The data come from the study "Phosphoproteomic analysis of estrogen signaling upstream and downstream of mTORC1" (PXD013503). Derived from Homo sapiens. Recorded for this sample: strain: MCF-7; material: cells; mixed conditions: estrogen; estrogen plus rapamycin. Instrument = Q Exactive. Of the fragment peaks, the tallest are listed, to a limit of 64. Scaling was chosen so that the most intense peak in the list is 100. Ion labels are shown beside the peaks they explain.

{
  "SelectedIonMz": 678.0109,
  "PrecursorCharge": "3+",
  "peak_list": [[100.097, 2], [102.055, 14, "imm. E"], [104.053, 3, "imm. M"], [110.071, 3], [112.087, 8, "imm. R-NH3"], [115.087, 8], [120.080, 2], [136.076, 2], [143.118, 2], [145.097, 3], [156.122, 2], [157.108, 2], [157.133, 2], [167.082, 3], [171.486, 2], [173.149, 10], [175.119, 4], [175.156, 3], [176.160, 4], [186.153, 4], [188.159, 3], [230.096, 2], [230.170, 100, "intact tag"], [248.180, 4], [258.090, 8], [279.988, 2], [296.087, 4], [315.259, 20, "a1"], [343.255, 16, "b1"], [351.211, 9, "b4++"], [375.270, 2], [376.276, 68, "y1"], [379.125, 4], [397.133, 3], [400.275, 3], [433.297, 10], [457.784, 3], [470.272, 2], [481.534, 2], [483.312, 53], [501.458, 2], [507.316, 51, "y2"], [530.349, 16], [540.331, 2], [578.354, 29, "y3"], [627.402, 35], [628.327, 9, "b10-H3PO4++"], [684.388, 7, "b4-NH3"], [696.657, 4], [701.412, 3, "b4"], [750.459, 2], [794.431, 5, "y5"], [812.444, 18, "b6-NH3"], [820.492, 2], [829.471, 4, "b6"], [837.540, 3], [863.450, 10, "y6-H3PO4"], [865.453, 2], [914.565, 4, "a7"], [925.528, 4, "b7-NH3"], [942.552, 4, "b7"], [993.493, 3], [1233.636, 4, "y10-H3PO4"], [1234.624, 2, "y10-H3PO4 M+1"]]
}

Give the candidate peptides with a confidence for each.
(tmt)-LRSDAGLES(ph)DTAMK(tmt) 98%

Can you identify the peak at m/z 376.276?
Peak at m/z 376.276, assigned y1: the last residue (K), charge 1+.

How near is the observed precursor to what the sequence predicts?
theoretical_mz=678.0111; error=-0.2 ppm.

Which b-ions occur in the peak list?
b1, b4, b6 and b7.